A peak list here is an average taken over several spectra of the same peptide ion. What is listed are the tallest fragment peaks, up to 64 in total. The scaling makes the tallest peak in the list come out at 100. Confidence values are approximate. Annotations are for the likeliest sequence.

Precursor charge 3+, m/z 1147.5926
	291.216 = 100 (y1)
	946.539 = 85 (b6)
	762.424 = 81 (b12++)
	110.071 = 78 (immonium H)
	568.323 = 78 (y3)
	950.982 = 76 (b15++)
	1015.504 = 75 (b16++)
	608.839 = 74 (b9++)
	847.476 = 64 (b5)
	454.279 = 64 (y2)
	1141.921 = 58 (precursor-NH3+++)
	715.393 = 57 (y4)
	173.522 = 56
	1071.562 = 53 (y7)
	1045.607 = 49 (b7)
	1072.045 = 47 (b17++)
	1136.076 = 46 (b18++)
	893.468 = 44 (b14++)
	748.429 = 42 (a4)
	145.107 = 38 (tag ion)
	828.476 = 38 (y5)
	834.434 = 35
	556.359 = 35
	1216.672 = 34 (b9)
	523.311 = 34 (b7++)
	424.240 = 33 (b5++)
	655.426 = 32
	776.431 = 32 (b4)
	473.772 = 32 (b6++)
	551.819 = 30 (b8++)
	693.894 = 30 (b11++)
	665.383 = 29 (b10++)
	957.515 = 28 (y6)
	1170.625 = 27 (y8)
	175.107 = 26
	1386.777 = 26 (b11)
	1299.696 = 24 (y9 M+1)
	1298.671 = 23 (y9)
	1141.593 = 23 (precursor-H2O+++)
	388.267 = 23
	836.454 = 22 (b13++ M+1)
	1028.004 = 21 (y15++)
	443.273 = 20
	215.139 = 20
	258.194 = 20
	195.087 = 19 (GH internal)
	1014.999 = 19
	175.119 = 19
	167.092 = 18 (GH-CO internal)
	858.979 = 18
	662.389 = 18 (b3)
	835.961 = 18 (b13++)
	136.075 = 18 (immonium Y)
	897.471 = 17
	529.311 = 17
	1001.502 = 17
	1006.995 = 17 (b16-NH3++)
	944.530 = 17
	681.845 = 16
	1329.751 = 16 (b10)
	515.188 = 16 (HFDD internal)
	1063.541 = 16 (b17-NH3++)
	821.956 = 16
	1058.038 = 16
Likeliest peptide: [iTRAQ4plex]-MK[iTRAQ4plex]NNAVVGNIGHFDDEIQVNELFNYK[iTRAQ4plex] (prob. 99%)
Modifications: an iTRAQ 4-plex tag on the N-terminus, an iTRAQ 4-plex tag on K2 and an iTRAQ 4-plex tag on K26; Chemical formula: C145[13C]9H238N39[15N]3O45S; Share of listed intensity explained: 81%; Backbone bonds with an ion: 23 of 25; From protein: Adenosylhomocysteinase (PFE1050w, P50250); Location: 334-359; Residues the ladder does not order: M1-N3

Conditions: Sample origin: Plasmodium falciparum. Fragmentation method: HCD.